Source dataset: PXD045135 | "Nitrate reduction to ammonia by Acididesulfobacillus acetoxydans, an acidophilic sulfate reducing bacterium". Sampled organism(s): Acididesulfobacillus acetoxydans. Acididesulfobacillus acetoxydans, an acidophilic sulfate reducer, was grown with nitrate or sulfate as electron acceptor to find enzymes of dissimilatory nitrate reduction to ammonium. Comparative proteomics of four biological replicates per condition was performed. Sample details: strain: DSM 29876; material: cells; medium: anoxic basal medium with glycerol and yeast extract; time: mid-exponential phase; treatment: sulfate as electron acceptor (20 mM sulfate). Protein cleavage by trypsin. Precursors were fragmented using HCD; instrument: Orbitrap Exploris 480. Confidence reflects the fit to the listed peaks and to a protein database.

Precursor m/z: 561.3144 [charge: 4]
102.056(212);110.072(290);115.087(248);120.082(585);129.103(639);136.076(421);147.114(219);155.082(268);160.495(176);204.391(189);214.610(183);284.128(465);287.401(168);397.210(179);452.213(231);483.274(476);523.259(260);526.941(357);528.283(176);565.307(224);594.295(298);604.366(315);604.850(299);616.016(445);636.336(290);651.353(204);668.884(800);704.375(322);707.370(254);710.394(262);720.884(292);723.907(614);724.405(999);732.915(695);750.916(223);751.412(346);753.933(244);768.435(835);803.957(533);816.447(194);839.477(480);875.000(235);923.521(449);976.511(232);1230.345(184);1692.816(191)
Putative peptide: IPGEPAAAAQELVRLLHEEAK, 99%
Mods: none | Molecular formula: C99H164N28O31 | Theoretical neutral mass: 2241.2117 Da | Precursor error: +7.5 ppm | Bond coverage: 11 of 20 | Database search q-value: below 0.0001 | From protein: Electron transfer flavoprotein subunit beta (DEACI_0459, A0A8S0X370) | Species: Acididesulfobacillus acetoxydans | Order not fixed by the main ion series: P2-E4, L12-R14, L15-A20
Explained peaks:
147.114,y1
839.477,y7
604.366,y10²⁺
668.884,y11²⁺
732.915,y12²⁺
768.435,y13²⁺
803.957,y14²⁺
875.000,y16²⁺
923.521,y17²⁺
616.016,y17³⁺
710.394,y20³⁺
397.210,b4
565.307,b6
636.336,b7
707.370,b8
129.103,y1-H2O
723.907,y12-H2O²⁺
724.405,y12-NH3²⁺
155.082,int. PG
284.128,int. PGE
523.259,int. PGEPAA
102.056,imm. E
110.072,imm. H